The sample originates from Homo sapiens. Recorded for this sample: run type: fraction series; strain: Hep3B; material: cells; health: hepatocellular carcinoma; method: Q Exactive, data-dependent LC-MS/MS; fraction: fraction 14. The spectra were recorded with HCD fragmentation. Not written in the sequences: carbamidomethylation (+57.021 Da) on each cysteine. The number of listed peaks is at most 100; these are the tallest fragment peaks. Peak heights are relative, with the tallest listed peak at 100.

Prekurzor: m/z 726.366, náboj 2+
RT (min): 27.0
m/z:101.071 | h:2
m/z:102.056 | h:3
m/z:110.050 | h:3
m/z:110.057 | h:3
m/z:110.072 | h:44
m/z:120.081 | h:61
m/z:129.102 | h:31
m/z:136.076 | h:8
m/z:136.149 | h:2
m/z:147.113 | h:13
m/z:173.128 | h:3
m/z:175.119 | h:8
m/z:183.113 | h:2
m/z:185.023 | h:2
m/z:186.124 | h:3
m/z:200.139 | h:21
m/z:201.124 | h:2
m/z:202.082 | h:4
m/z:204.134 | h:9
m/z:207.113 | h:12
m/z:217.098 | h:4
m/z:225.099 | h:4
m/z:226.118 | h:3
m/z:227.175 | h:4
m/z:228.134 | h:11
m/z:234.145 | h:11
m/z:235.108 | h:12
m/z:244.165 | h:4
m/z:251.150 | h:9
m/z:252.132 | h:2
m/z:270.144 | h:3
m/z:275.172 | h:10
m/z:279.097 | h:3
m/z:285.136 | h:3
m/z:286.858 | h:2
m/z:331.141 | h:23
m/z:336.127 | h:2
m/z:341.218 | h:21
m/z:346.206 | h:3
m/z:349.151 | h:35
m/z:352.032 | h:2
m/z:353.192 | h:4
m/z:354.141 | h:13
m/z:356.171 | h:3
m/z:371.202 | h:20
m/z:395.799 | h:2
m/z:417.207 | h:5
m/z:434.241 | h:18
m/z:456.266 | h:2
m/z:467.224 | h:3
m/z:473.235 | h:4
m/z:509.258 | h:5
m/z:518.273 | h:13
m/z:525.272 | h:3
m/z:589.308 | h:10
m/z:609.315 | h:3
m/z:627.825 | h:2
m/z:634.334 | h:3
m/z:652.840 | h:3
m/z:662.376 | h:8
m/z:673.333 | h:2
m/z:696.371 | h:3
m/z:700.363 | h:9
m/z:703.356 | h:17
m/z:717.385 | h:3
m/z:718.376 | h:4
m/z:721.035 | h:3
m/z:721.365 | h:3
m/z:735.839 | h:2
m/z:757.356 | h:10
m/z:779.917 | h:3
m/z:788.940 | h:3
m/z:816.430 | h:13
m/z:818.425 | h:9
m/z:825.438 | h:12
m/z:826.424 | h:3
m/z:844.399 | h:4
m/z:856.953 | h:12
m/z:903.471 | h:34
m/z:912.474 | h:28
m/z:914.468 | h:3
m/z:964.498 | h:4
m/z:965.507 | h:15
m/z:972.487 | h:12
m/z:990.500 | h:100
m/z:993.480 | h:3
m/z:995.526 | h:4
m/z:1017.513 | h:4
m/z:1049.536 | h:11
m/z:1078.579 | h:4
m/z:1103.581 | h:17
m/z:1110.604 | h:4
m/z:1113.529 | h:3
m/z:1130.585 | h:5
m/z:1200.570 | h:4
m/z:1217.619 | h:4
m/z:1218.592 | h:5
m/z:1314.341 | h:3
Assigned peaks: 147.113 = y1 +K | 234.145 = y2 +S | 371.202 = y3 +H | 518.273 = y4 +F | 589.308 = y5 +A | 703.356 = y6 +N | 816.430 = y7 +I | 903.471 = y8 +S | 990.500 = y9 +S | 1103.581 = y10 +I | 1217.619 = y11 +N | 609.315 = y11++ | 652.840 = y12++ +S | 235.108 = b2 +FS | 349.151 = b3 +N | 1218.592 = b11 | 129.102 = y1-H2O | 353.192 = y3-H2O | 972.487 = y9-H2O | 217.098 = b2-H2O | 331.141 = b3-H2O | 1200.570 = b11-H2O | 207.113 = a2 | 173.128 = IS-CO internal | 183.113 = IS-H2O internal | 200.139 = NI-CO internal | 201.124 = IS internal | 202.082 = SN internal | 225.099 = HS internal | 228.134 = NI internal | 285.136 = FH internal | 356.171 = AFH internal | 110.072 = imm H | 120.081 = imm F
Hits:
- FSNISSINAFHSK, 0.99
PTMs: none
Elemental formula: C65H98N18O20
Theoretical neutral mass: 1450.7205 Da
Share of listed intensity explained: 61%
Bonds covered: 12 of 12
Protein match: FYVE, RhoGEF and PH domain-containing protein 4 (FGD4, Q96M96)
Location: 254-266
Precursor neutral mass: 1450.717 Da
Order not shown by the fragments: none